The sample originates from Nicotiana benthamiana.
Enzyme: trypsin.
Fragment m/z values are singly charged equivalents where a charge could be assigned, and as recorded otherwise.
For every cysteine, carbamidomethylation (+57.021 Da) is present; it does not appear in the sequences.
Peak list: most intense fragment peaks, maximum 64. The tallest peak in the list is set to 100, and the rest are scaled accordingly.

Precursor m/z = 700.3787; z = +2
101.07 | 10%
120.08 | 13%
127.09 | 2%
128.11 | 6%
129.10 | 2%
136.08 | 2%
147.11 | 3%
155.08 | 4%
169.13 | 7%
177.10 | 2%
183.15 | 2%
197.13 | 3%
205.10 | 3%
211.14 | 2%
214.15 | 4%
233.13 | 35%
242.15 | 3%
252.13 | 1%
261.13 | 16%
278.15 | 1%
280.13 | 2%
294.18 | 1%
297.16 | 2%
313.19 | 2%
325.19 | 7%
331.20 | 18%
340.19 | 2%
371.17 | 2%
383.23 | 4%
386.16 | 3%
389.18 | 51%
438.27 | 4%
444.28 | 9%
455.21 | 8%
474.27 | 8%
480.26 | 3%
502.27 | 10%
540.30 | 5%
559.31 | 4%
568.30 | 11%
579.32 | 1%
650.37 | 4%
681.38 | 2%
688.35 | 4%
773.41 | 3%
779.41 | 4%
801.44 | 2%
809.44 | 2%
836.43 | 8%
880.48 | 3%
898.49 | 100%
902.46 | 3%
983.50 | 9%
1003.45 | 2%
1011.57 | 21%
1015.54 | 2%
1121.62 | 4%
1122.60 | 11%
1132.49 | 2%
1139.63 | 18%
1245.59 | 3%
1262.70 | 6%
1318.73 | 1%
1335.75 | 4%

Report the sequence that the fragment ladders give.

For precursor m/z 700.3787 and charge 2+: neutral mass 1398.743 Da.

y ladder (C-terminus first), start = water + proton (19.018):
y1 147.11: +128.09 = K
y3 331.20: +184.09 = maybe P + S; order not shown
y4 444.28: +113.08 = L/I
y5 559.31: +115.03 = D
y6 688.35: +129.04 = E
y7 801.44: +113.09 = L/I
y8 898.49: +97.05 = P
y9 1011.57: +113.08 = L/I
y10 1139.63: +128.06 = Q
What is left from the last y ion to MH+: 260.12 = maybe L/I + M(+15.99), or P + Y; order not shown

For the b series, read from the N-terminus and start from a proton (1.007):
b2 261.13: +260.12 = maybe L/I + M(+15.99), or P + Y; order not shown
b3 389.18: +128.05 = Q
b4 502.27: +113.09 = L/I

The steps fix <gap 260.12>QLPLEDL<gap 184.09>K, where a mass stands for residues that they leave open. I and L are not distinguished.

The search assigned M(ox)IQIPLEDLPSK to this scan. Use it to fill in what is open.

Gap 260.12 -> M(ox)I (260.119)
Gap 184.09 -> PS (184.085)
The peptide's calculated mass is 1398.743 Da.

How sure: 0.99
Peaks accounted for: 101.07 [imm Q]; 129.10 [y1-H2O]; 147.11 [y1]; 183.15 [IP-CO internal]; 197.13 [b2-CH4SO]; 211.14 [IP internal]; 214.15 [IQ-CO internal]; 233.13 [a2]; 242.15 [IQ internal]; 261.13 [b2]; 313.19 [y3-H2O]; 325.19 [b3-CH4SO]; 331.20 [y3]; 340.19 [PLE internal]; 371.17 [b3-H2O]; 389.18 [b3]; 438.27 [b4-CH4SO]; 444.28 [y4]; 455.21 [PLED internal]; 474.27 [a4]; 502.27 [b4]; 559.31 [y5]; 568.30 [PLEDL internal]; 688.35 [y6]; 801.44 [y7]; 880.48 [y8-H2O]; 898.49 [y8]; 1011.57 [y9]; 1121.62 [y10-H2O]; 1122.60 [y10-NH3]; 1139.63 [y10]